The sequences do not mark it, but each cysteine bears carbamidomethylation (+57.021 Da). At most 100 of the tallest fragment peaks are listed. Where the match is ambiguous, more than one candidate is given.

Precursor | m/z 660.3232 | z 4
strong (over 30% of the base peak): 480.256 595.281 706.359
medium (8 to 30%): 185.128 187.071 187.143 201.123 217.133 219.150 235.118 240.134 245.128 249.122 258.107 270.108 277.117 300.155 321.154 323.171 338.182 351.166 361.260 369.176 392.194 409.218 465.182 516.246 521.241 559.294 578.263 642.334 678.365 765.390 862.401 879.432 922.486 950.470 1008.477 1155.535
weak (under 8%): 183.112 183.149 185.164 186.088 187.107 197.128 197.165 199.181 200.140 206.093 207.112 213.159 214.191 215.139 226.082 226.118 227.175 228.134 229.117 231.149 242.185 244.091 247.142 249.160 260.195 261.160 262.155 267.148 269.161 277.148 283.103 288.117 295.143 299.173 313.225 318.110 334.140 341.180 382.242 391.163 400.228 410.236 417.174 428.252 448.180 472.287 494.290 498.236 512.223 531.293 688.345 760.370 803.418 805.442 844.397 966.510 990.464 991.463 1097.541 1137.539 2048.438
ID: KIADMFPFFEGTVFENGIDAAYR [secure, 99%]
Chemical formula: C123H176N28O35S | Calculated mass: 2637.2574 Da | Intensity explained: 71%
Ion assignments:
internal TV-H2O	183.112
internal IA	185.128
internal AD	187.071
internal TV	201.123
a_2	214.191
internal FP-CO	217.133
internal VF-CO	219.150
internal EN-H2O	226.082
internal ID	229.117
b_2	242.185
internal EN	244.091
internal FP	245.128
internal VF	247.142
internal FE-CO	249.122
internal DAA	258.107
internal FF-CO	267.148
internal EGT-H2O	270.108
internal FE	277.117
internal EGT	288.117
internal FF	295.143
internal IAD	300.155
b_3	313.225
internal ADM	318.110
y_2-NH3	321.154
internal FEG	334.140
y_2	338.182
internal FEN	391.163
y_3-NH3	392.194
y_3	409.218
b_4-H2O	410.236
b_4	428.252
internal FENG	448.180
internal ADMF	465.182
y_4	480.256
internal PFFE	521.241
a_5	531.293
b_5	559.294
y_5-NH3	578.263
y_5	595.281
a_6	678.365
b_6-H2O	688.345
b_6	706.359
y_7	765.390
b_7	803.418
y_8-NH3	862.401
y_8	879.432
a_8	922.486
b_8	950.470
y_9-H2O	990.464
y_9-NH3	991.463
y_9	1008.477
b_9	1097.541
y_10-H2O	1137.539
y_10	1155.535

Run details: The proteins underwent trypsin digestion. Peptides were fragmented with HCD.